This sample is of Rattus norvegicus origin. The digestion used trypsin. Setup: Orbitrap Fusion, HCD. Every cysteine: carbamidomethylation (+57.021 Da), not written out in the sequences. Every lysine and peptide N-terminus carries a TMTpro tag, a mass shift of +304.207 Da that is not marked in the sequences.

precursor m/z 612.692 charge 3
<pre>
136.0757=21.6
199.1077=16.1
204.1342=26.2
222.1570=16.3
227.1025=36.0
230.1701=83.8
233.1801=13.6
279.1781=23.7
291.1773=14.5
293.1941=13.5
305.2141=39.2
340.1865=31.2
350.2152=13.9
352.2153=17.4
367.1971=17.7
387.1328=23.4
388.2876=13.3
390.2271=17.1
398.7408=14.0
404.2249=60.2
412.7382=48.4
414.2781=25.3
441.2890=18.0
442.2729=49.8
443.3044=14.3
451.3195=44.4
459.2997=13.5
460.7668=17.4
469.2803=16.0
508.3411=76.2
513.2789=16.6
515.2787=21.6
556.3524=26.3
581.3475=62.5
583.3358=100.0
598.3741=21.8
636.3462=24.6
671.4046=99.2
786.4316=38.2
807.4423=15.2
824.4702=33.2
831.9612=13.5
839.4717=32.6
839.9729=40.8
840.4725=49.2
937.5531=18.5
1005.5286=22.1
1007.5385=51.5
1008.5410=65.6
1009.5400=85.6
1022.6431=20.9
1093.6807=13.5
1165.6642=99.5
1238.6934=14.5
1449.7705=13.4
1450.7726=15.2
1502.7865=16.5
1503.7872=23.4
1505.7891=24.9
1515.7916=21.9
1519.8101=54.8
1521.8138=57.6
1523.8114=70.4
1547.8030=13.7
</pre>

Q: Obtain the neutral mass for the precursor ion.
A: With 1.00728 as the proton mass, (m/z − 1.00728) × 3 = 1835.054 Da.

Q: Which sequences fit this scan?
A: HRPELIDYGK (confident)

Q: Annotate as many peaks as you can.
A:
m/z 136.0757: imm. Y
m/z 199.1077: int. PE-CO
m/z 227.1025: int. PE
m/z 291.1773: b2-NH3^2
m/z 305.2141: tag ion
m/z 340.1865: int. PEL
m/z 404.2249: b4-NH3^2
m/z 412.7382: b4^2
m/z 414.2781: a1
m/z 442.2729: b1
m/z 451.3195: y1
m/z 460.7668: b5-NH3^2
m/z 469.2803: b5^2
m/z 508.3411: y2
m/z 581.3475: b2-NH3
m/z 583.3358: b7^2
m/z 598.3741: b2
m/z 671.4046: y3
m/z 786.4316: y4
m/z 807.4423: b4-NH3
m/z 824.4702: b4
m/z 937.5531: b5
m/z 1165.6642: b7
m/z 1238.6934: y8

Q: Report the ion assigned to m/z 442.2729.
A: It is b1 at m/z 442.2729: the first residue (H), charge 1+.

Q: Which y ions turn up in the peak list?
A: y1, y2, y3, y4 and y8.

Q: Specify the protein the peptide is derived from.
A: Alpha-actinin-1 (Actn1, Q9Z1P2), residues 186 to 195 (shared; other genes: 1).